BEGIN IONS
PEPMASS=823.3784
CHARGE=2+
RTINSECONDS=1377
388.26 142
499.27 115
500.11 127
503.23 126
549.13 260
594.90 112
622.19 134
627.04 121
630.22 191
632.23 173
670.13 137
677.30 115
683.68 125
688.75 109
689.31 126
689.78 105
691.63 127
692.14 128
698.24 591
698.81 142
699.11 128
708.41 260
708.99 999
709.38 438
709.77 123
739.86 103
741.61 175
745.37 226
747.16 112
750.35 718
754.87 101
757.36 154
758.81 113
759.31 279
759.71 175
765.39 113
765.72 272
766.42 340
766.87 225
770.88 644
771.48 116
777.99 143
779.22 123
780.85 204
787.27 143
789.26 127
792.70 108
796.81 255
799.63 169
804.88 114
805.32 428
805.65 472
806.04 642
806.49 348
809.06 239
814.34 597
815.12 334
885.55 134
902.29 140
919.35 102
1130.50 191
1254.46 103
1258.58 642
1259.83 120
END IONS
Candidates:
1. SYHPDVNKDAGAEDK - probable
Chemical formula: C69H104N20O27
Mass error: +2.6 ppm
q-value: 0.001
Peak labels: b3 388.26, y13^2 698.24, b14^2 750.35, p-H2O^2 814.34, y12 1258.58

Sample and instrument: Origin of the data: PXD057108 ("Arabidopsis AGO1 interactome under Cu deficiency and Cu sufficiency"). Organism(s): Arabidopsis thaliana. Conditions of this sample: strain: Col-0; material: seedlings; time: 12 days growth; extract: Strep-Tactin affinity purification of TST-AGO1 complexes. The digest was prepared with trypsin. MS/MS on Orbitrap Fusion, fragmentation by CID. MS2 resolution: low (0.5 m/z tolerance).